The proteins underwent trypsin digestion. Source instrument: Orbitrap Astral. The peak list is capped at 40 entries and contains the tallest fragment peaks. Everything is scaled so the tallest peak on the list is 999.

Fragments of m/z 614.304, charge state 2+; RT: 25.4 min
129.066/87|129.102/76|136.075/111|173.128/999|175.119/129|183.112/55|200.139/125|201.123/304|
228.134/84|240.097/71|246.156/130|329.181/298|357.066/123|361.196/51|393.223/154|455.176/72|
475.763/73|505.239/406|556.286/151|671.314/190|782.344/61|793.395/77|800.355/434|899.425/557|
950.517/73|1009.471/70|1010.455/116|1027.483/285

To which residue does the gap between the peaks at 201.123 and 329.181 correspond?
Between the peaks lies a gap of 128.058, matching glutamine (Q), for which the residue mass is 128.059.

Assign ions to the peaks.
175.119 -> y(1)+; 246.156 -> y(2)+; 393.223 -> y(3)+; 556.286 -> y(4)+; 671.314 -> y(5)+; 800.355 -> y(6)+; 899.425 -> y(7)+; 1027.483 -> y(8)+; 201.123 -> b(2)+; 329.181 -> b(3)+; 782.344 -> y(6)-H2O+; 1009.471 -> y(8)-H2O+; 1010.455 -> y(8)-NH3+; 505.239 -> y(8)-H2O++; 183.112 -> b(2)-H2O+; 173.128 -> a(2)+; 200.139 -> internal QV-CO; 228.134 -> internal QV; 136.075 -> Imm-Y

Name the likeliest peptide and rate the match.
SIQVEDYFAR - secure

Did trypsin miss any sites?
It has none.

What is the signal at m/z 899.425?
m/z 899.425, ion y(7)+, the last 7 residues (VEDYFAR), charge 1+.

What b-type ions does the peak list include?
b2 and b3.